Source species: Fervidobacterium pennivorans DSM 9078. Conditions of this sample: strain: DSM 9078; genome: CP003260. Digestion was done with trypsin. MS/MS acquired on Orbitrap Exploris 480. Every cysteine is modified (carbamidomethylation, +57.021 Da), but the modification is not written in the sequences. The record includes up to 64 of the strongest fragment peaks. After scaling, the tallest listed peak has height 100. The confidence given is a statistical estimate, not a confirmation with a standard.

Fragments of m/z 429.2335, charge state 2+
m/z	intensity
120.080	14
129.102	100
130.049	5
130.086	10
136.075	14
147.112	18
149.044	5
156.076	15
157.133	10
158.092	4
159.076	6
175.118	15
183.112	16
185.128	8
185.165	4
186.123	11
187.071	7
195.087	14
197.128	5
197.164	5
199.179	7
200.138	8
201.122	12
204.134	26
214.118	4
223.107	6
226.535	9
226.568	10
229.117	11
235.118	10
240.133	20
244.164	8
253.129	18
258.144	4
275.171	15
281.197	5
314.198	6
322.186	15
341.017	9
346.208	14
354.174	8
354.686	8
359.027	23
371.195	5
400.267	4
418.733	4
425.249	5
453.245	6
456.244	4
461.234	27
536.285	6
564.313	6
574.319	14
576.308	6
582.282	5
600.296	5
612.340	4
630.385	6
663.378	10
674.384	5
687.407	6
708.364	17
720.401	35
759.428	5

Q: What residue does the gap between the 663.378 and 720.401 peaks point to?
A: Between the peaks lies a gap of 57.023, matching glycine (G), for which the residue mass is 57.021.

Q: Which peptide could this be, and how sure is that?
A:
1. HGVIEFR, 99%

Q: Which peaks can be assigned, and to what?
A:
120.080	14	immonium F
129.102	100	unassigned
130.049	5	unassigned
130.086	10	unassigned
136.075	14	unassigned
147.112	18	unassigned
149.044	5	unassigned
156.076	15	unassigned
157.133	10	unassigned
158.092	4	y1-NH3
159.076	6	unassigned
175.118	15	y1
183.112	16	unassigned
185.128	8	unassigned
185.165	4	unassigned
186.123	11	unassigned
187.071	7	unassigned
195.087	14	b2
197.128	5	unassigned
197.164	5	unassigned
199.179	7	unassigned
200.138	8	unassigned
201.122	12	unassigned
204.134	26	unassigned
214.118	4	unassigned
223.107	6	unassigned
226.535	9	unassigned
226.568	10	unassigned
229.117	11	unassigned
235.118	10	unassigned
240.133	20	unassigned
244.164	8	unassigned
253.129	18	unassigned
258.144	4	unassigned
275.171	15	unassigned
281.197	5	unassigned
314.198	6	unassigned
322.186	15	y2
341.017	9	unassigned
346.208	14	unassigned
354.174	8	unassigned
354.686	8	unassigned
359.027	23	unassigned
371.195	5	unassigned
400.267	4	unassigned
418.733	4	unassigned
425.249	5	unassigned
453.245	6	unassigned
456.244	4	unassigned
461.234	27	unassigned
536.285	6	b5
564.313	6	y4
574.319	14	unassigned
576.308	6	unassigned
582.282	5	unassigned
600.296	5	unassigned
612.340	4	unassigned
630.385	6	unassigned
663.378	10	y5
674.384	5	unassigned
687.407	6	unassigned
708.364	17	unassigned
720.401	35	y6
759.428	5	unassigned
Likely co-fragmented peptide: EKNVEIIDAAGK [z=3] - 147.112 -> y1 | 204.134 -> y2 | 258.144 -> b2 | 275.171 -> y3 | 346.208 -> y4 | 461.234 -> y5 | 574.319 -> y6 | 600.296 -> b5